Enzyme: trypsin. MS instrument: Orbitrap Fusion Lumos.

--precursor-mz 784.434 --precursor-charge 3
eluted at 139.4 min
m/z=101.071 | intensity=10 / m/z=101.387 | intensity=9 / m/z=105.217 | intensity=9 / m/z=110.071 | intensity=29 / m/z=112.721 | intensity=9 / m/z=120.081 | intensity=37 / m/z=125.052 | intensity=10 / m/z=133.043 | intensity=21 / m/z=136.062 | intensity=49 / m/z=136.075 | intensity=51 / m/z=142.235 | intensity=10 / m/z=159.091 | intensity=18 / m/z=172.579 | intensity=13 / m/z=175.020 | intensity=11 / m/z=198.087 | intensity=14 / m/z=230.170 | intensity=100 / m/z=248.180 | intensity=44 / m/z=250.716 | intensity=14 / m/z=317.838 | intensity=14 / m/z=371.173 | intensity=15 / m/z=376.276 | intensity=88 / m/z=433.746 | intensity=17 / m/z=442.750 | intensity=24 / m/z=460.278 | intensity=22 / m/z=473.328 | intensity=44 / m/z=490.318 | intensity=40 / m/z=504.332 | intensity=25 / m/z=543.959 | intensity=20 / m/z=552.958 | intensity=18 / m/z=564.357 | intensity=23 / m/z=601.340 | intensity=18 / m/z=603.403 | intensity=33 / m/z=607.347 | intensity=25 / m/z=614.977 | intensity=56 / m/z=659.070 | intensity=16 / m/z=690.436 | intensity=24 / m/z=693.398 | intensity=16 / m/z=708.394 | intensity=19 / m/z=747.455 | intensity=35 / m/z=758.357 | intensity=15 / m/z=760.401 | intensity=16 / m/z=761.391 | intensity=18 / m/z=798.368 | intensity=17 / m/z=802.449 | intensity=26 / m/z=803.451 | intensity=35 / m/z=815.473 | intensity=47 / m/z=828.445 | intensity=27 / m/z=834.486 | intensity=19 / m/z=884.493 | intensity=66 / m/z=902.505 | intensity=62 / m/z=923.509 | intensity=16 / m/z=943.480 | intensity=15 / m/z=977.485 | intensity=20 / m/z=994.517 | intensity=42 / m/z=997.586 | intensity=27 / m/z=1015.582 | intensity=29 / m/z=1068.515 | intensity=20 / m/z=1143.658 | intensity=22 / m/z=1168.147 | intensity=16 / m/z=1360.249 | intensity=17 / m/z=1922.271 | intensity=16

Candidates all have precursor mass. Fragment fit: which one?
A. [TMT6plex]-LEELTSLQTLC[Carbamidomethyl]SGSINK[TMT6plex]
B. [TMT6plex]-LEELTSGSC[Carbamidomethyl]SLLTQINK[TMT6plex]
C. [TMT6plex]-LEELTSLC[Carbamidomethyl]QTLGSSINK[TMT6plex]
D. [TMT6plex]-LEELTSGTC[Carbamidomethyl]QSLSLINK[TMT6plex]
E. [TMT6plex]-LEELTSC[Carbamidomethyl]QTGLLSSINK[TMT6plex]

A, that is, [TMT6plex]-LEELTSLQTLC[Carbamidomethyl]SGSINK[TMT6plex].

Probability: 99%
Assignments:
- imm Q, 101.071
- imm C(cam), 133.043
- intact tag, 230.170
- y1, 376.276
- y2, 490.318
- b3, 601.340
- y3, 603.403
- y4, 690.436
- y5, 747.455
- y12-NH3++, 760.401
- b5, 815.473
- y6, 834.486
- b6-H2O, 884.493
- b6, 902.505
- y7-NH3, 977.485
- y7, 994.517
- b7-H2O, 997.586
- b7, 1015.582
- b8, 1143.658